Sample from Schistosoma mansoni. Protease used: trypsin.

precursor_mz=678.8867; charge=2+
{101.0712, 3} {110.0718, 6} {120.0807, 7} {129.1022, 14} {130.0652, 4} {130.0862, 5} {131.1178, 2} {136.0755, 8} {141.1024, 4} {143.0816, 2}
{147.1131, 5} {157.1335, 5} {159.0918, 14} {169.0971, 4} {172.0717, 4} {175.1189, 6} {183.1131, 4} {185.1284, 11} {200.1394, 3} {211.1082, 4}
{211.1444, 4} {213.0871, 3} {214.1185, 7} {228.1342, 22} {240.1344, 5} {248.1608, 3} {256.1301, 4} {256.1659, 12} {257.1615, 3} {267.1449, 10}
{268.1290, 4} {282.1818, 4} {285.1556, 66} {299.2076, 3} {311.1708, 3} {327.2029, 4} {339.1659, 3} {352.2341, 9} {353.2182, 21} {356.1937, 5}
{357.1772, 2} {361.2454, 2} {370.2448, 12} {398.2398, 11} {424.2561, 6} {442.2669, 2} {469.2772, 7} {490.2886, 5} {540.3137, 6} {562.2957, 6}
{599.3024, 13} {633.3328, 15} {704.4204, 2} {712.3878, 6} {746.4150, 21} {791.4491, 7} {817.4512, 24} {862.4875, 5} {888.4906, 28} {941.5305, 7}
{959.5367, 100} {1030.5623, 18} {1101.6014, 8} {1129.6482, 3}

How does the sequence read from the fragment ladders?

The precursor sits at m/z 678.8867 with charge 2+, so the neutral mass is 1355.759 Da.

y series, read from the C-terminus, starting from water plus a proton (19.018):
y1 175.1189: +156.1011 = R
y? 562.2957: +387.1768 = a gap (residues unknown)
y? 633.3328: +71.0371 = A
y? 746.4150: +113.0822 = L/I
y? 817.4512: +71.0362 = A
y? 888.4906: +71.0394 = A
y? 1030.5623: +142.0717 = a gap consistent with A + A
y? 1101.6014: +71.0391 = A
Intact peptide (MH+) less the final y ion: 255.16 = a gap that fits R + V (order open)

We read the b series from the N-terminus, starting from a proton (1.007):
b2 185.1284: +184.1211 = a gap that fits A + L/I (order open)
b3 256.1659: +71.0375 = A
b4 327.2029: +71.0370 = A
b5 398.2398: +71.0369 = A
b6 469.2772: +71.0374 = A
b7 540.3137: +71.0365 = A

The steps fix [184.1211 Da]AAAAAALA[387.1768 Da]R, where a mass stands for residues that they leave open. I and L are not distinguished.

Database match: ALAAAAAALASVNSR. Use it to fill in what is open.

AL accounts for the 184.1211 gap (calc. 184.121).
SVNS accounts for the 387.1768 gap (calc. 387.175).
Peptide mass: 1355.752 Da (calculated).

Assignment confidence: 0.99
Assignments:
* 143.0816 = int. AA
* 157.1335 = a2
* 175.1189 = y1
* 185.1284 = b2
* 214.1185 = int. VN
* 256.1659 = b3
* 285.1556 = int. AAAA
* 299.2076 = a4
* 327.2029 = b4
* 370.2448 = a5
* 398.2398 = b5
* 469.2772 = b6
* 540.3137 = b7
* 562.2957 = y5
* 633.3328 = y6
* 746.4150 = y7
* 817.4512 = y8
* 888.4906 = y9
* 1030.5623 = y11
* 1101.6014 = y12